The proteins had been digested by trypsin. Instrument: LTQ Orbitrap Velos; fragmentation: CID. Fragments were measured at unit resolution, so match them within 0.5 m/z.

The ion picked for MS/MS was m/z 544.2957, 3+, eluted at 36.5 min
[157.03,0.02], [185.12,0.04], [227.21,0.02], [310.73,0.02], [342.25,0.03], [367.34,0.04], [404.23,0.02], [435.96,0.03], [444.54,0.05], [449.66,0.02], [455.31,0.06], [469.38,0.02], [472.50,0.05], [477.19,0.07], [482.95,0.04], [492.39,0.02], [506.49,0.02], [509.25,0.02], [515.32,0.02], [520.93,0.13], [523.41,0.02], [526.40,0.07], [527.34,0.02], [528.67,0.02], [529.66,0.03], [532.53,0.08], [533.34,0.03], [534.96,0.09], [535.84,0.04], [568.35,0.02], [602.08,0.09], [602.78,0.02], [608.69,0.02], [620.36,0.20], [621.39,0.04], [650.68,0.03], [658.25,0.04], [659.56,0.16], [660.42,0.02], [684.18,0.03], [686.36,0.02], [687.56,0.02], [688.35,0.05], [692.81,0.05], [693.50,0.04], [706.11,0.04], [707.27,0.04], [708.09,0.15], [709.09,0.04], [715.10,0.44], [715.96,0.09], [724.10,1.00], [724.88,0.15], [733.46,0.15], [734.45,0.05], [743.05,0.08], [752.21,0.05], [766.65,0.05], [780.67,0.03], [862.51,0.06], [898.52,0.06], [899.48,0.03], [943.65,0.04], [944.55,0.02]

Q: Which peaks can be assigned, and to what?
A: 404.23 y3 +KEK, 620.36 y5 +SE, 733.46 y6 +L, 943.65 y8 +PL, 472.50 y8++, 602.08 y10++ +KM, 659.56 y11++ +D, 724.10 y12++ +E, 780.67 y13++ +I, 520.93 y13+++, 185.12 b2 +AI, 688.35 b6, 898.52 b8 +PL, 743.05 b13++, 715.10 y12-H2O++, 621.39 y5 isotope, 734.45 y6 isotope, 899.48 b8 isotope, 944.55 y8 isotope

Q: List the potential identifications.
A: AIEDKMPLLSEKEK
Chance of being right: 99%

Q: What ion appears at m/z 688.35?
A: The signal at m/z 688.35 corresponds to b6, namely the first 6 residues (AIEDKM), charge 1+.